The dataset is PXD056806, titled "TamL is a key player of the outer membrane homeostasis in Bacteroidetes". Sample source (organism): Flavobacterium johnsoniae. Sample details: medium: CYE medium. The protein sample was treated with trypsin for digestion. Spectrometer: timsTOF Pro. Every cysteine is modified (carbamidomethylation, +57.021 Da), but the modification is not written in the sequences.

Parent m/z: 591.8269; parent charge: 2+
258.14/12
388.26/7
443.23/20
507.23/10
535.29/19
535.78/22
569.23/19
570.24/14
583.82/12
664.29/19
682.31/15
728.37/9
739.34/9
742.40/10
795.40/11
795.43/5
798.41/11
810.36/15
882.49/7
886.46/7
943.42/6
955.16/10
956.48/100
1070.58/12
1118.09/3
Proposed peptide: IIASAHSDLQK (prob. 99%)
PTMs: none | Elemental formula: C51H87N15O17 | Calculated mass: 1181.6404 Da | Backbone bonds with an ion: 5 of 10 | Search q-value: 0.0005 | Species: Flavobacterium johnsoniae | Residues the ladder does not order: A5-D8, L9-K11
Fragment matches:
m/z 956.48: y9
m/z 443.23: y8^2+
m/z 535.29: y10^2+
m/z 795.40: b8
m/z 798.41: y7
m/z 388.26: y3